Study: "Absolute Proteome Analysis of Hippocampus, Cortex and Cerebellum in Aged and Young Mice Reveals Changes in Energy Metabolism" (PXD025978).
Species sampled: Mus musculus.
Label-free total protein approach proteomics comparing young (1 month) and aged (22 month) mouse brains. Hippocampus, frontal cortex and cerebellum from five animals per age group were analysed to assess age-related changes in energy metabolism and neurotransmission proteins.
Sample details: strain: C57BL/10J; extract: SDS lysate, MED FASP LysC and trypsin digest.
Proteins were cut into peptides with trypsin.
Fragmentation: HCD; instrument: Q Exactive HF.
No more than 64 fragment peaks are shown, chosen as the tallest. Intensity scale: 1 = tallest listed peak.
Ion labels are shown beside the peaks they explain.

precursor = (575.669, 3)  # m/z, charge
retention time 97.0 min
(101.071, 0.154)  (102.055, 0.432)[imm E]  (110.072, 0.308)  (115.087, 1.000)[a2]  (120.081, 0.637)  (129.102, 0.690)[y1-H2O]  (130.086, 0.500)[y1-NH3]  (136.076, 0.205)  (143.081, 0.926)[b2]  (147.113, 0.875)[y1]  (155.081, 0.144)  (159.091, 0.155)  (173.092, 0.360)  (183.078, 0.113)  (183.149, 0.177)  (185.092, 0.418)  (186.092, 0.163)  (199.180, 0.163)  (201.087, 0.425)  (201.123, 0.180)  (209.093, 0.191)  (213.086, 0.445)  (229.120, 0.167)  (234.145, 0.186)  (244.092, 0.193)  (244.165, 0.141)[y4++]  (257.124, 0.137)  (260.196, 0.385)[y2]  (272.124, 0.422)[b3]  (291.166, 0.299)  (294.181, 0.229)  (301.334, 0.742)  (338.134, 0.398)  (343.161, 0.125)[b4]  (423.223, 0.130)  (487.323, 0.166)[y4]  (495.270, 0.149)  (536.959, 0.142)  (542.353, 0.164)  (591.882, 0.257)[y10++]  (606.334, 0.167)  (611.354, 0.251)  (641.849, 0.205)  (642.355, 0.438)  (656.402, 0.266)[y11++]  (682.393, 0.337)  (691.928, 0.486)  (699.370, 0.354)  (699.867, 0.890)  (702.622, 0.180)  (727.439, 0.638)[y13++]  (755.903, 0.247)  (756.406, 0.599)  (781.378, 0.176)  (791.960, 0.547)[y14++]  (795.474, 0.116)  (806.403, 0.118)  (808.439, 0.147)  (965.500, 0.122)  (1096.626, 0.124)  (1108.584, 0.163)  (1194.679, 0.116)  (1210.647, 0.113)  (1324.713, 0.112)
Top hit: AAEAAEVILRVDNIIK (99%)
PTMs: none | Calculated mass: 1723.9832 Da | Intensity explained: 37% | Bond coverage: 8 of 15 | Neutral mass: 1723.985 Da | Specificity: one end was not made by the enzyme | Stretches of unproven order: V7-D12, N13-I14